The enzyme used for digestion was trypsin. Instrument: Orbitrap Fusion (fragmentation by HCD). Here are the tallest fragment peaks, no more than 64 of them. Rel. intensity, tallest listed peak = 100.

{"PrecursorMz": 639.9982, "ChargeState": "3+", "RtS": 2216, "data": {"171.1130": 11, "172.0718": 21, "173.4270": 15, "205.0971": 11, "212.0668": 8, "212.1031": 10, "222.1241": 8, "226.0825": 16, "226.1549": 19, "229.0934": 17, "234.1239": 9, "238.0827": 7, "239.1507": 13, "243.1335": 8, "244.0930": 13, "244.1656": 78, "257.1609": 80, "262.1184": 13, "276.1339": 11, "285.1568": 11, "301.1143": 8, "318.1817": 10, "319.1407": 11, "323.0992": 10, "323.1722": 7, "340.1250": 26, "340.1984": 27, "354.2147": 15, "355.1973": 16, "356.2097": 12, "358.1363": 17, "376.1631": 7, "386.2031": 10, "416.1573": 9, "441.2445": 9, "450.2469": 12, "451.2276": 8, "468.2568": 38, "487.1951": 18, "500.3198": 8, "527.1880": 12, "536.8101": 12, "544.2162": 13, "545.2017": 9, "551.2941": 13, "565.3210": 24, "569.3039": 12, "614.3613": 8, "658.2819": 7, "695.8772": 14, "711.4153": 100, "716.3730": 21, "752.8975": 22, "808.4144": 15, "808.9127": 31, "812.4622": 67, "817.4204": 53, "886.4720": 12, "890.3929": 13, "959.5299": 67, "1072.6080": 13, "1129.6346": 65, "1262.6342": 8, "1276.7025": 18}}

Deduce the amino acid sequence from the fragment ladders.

The precursor appears at m/z 639.9982 with charge 3+; its neutral mass is 1916.973 Da.

Starting from water plus a proton (19.018), the y series reads from the C-terminus:
y2 244.1656: +225.1478 = a mass that would fit K + P
y4 500.3198: +256.1542 = a mass that would fit K + Q
y5 614.3613: +114.0415 = N
y6 711.4153: +97.0540 = P
y7 812.4622: +101.0469 = T
y8 959.5299: +147.0677 = F
y9 1072.6080: +113.0781 = L/I
y10 1129.6346: +57.0266 = G
y11 1276.7025: +147.0679 = F
From the end of the y ladder to the whole peptide (MH+): 641.28 = unidentified residues

b ions, from the N-terminus, starting at a proton (1.007):
b 172.0718: +171.0645 = a mass that would fit G + N
b 285.1568: +113.0850 = L/I

The complement of y 1276.7025 lies 357.13 from b 285.1568: unidentified residues

These singly charged ions give only part of the sequence: [gap 171.0645]L[gap 357.13]FGLFTPN[gap 256.1542][gap 225.1478]. I and L are not distinguished.

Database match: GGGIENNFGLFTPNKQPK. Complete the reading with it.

GGG accounts for the 171.0645 gap (calc. 171.064).
ENN accounts for the 357.13 gap (calc. 357.128).
KQ accounts for the 256.1542 gap (calc. 256.154).
PK accounts for the 225.1478 gap (calc. 225.148).
Whole peptide: calculated 1916.974 Da, measured 1916.973.

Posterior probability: 0.99
Ion assignments:
  171.1130 int. GI
  172.0718 b3
  205.0971 int. FG
  212.1031 int. PN
  226.0825 int. EN-H2O
  226.1549 y2-H2O
  229.0934 int. NN
  234.1239 int. NF-CO
  243.1335 int. IE
  244.0930 int. EN
  244.1656 y2
  257.1609 a4
  262.1184 int. NF
  285.1568 b4
  318.1817 int. FGL
  319.1407 int. NFG
  340.1250 int. ENN-H2O
  340.1984 int. PNK
  354.2147 y3-H2O
  355.1973 y3-NH3
  356.2097 y6²⁺
  358.1363 int. ENN
  376.1631 int. NNF
  441.2445 int. TPNK
  468.2568 int. PNKQ
  500.3198 y4
  536.8101 y9²⁺
  565.3210 y10²⁺
  614.3613 y5
  695.8772 y12²⁺
  711.4153 y6
  752.8975 y13²⁺
  808.4144 y14-H2O²⁺
  808.9127 y14-NH3²⁺
  812.4622 y7
  817.4204 y14²⁺
  959.5299 y8
  1072.6080 y9
  1129.6346 y10
  1276.7025 y11